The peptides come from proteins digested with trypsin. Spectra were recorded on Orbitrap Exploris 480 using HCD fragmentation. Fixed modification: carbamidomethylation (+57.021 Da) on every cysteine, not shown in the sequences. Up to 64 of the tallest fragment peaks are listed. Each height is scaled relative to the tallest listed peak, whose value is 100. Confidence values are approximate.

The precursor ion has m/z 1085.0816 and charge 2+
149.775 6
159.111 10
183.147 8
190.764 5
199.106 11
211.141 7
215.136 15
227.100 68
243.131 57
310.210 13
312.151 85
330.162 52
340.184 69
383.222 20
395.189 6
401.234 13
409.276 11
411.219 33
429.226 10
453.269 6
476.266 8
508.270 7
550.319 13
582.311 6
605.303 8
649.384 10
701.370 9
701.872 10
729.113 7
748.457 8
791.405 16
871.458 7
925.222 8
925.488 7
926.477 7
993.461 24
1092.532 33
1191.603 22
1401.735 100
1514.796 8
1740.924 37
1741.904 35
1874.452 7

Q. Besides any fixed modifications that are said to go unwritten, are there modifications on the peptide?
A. Negative.

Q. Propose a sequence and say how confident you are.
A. IESVPELPLVVSDSVESIEK (very strong)

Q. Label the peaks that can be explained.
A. y4 476.266; y5 605.303; y7 791.405; y9 993.461; y10 1092.532; y11 1191.603; y13 1401.735; y13++ 701.370; y14 1514.796; y16 1740.924; b2 243.131; b3 330.162; b4 429.226; b3-H2O 312.151; b4-H2O 411.219; b5-H2O 508.270; a2 215.136; a4 401.234; LP-CO internal 183.147; PE-CO internal 199.106; LP internal 211.141; PE internal 227.100; PLV internal 310.210; PEL internal 340.184; PLVV internal 409.276; PELPL internal 550.319; PELPLV internal 649.384; y13++ M+1 701.872

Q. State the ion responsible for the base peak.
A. m/z 1401.735 is due to y13, that is, the last 13 residues (PLVVSDSVESIEK), charge 1+.

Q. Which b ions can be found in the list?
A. b2, b3 and b4.

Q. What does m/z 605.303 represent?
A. mz=605.303; ion=y5; description=the last 5 residues (ESIEK), charge 1+

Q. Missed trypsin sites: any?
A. No site was missed.